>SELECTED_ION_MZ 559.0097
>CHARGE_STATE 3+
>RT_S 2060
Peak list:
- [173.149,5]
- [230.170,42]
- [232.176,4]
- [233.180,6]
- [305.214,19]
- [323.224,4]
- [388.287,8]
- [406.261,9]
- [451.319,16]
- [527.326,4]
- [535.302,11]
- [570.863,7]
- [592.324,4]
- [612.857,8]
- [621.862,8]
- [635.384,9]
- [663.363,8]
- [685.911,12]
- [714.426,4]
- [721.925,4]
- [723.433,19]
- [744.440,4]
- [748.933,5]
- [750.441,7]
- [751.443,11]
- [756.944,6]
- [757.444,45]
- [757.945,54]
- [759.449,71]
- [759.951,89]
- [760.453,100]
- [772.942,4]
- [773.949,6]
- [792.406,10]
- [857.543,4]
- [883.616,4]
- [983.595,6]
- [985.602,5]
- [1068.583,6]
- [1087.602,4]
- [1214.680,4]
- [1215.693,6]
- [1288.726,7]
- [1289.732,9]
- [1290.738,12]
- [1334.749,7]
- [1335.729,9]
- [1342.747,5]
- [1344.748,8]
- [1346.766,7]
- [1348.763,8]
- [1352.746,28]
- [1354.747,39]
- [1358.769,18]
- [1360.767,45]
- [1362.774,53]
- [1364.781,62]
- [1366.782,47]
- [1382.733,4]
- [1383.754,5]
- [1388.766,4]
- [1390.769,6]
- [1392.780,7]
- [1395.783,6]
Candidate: [+304.2071]-TEGAEK[+304.2071]K[+304.2071]
Match probability: 90%
Elemental formula: C55[13C]21H130N12[15N]6O22
Monoisotopic mass: 1674.0134 Da
Explained intensity: 10%
Bonds covered: 6 of 6
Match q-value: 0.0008
Source protein: 14-3-3 protein zeta/delta (YWHAZ, P63104)
Residues: 69-75
Protein's organism: Homo sapiens
Measured neutral mass: 1674.007 Da
Order not shown by the fragments: none
Annotation:
  451.32 y1
  883.62 y2
  570.86 y5^2
  635.38 y6^2
  406.26 b1
  535.30 b2
  592.32 b3
  663.36 b4
  792.41 b5
  612.86 b6^2
  305.21 whole tag

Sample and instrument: Sampled organism(s): Homo sapiens. Proteolytic enzyme: trypsin. Fragmentation was carried out by HCD, with Orbitrap Exploris 480 as the instrument.